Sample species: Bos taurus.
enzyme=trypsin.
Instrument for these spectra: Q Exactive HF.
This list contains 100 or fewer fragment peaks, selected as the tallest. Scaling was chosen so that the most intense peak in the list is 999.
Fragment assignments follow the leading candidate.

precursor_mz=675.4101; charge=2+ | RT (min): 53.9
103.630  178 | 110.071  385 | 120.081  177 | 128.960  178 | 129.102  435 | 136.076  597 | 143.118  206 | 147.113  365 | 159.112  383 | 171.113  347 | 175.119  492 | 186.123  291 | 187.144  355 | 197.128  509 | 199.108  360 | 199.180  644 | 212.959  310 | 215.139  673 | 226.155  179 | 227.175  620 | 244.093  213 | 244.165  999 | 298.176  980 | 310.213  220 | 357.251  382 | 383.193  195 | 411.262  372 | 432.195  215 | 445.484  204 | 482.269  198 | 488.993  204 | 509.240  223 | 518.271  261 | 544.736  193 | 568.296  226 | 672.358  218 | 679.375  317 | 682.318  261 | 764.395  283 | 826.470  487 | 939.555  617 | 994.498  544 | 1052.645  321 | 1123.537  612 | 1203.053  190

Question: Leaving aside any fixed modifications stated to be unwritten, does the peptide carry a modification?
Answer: Modifications to report: none.

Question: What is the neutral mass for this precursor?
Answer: Using (m/z − 1.00728) × 2, the mass is 1348.806 Da.

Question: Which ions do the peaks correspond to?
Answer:
- y1+ +K, 147.113
- y2+ +P, 244.165
- y3+ +L, 357.251
- y8+, 826.470
- y9+ +L, 939.555
- y10+ +I, 1052.645
- b2+ +TP, 199.108
- b3+ +V, 298.176
- b4+ +I, 411.262
- y1-H2O+, 129.102
- y2-H2O+, 226.155
- a2+, 171.113
- internal-PVI, 310.213

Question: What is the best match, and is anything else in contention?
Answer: TPVILNGQAVLPK
Confidence: secure, 99%

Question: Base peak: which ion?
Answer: m/z: 244.165 | Ion: y2+ | Description: the last 2 residues (PK), charge 1+

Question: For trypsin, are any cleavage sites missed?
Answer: None were missed.